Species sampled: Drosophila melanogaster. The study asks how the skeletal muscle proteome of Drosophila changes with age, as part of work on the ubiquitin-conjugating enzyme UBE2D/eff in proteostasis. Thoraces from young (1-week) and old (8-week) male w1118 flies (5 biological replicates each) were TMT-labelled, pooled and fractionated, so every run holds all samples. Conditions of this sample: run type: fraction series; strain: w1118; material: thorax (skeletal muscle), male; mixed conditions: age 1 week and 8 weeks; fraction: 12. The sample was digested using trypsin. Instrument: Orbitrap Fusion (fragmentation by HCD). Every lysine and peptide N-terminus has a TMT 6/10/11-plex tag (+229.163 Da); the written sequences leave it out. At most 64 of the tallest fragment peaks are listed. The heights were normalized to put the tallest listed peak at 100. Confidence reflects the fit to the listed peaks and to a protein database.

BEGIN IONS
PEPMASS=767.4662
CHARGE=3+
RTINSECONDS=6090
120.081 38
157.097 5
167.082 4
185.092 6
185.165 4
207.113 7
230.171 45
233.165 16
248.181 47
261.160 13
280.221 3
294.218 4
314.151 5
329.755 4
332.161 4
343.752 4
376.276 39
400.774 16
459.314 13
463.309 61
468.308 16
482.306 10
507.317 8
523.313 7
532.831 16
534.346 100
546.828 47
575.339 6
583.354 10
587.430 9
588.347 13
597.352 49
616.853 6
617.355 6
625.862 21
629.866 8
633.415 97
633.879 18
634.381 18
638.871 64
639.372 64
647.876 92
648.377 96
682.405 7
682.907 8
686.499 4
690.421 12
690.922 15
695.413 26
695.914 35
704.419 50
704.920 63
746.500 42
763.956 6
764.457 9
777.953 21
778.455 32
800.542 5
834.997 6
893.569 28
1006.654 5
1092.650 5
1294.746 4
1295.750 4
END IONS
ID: KVNYETTLFIVASK (very strong)
PTMs: only the fixed ones | Chemical formula: C99[13C]12H181N20[15N]3O28 | Monoisotopic mass: 2299.3760 Da | Precursor error: +0.3 ppm | Backbone bonds with an ion: 13 of 13 | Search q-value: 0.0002 | Source protein: Glucose-6-phosphate isomerase (Pgi, P52029) | Protein positions: 202-215 | Protein's organism: Drosophila melanogaster | Neutral mass: 2299.377 Da | Residues whose order the peaks leave open: none
Explained peaks:
imm(F): 120.08
intact tag: 230.17
internal LF-28: 233.17
internal LF: 261.16
b1(2+): 294.22
b2(2+): 343.75
y1: 376.28
b3(2+): 400.77
y2: 463.31
b4(2+): 482.31
y3: 534.35
b5(2+): 546.83
b1: 587.43
b6-18(2+): 588.35
b6(2+): 597.35
y4: 633.42
b7-18(2+): 638.87
b7-18(2+) M+1: 639.37
b7(2+): 647.88
b7(2+) M+1: 648.38
b2: 686.50
b8-18(2+): 695.41
b8-18(2+) M+1: 695.91
b8(2+): 704.42
b8(2+) M+1: 704.92
y5: 746.50
b9(2+): 777.95
b9(2+) M+1: 778.46
b3: 800.54
y6: 893.57
y7: 1006.65
b5: 1092.65
b7: 1294.75
b7 M+1: 1295.75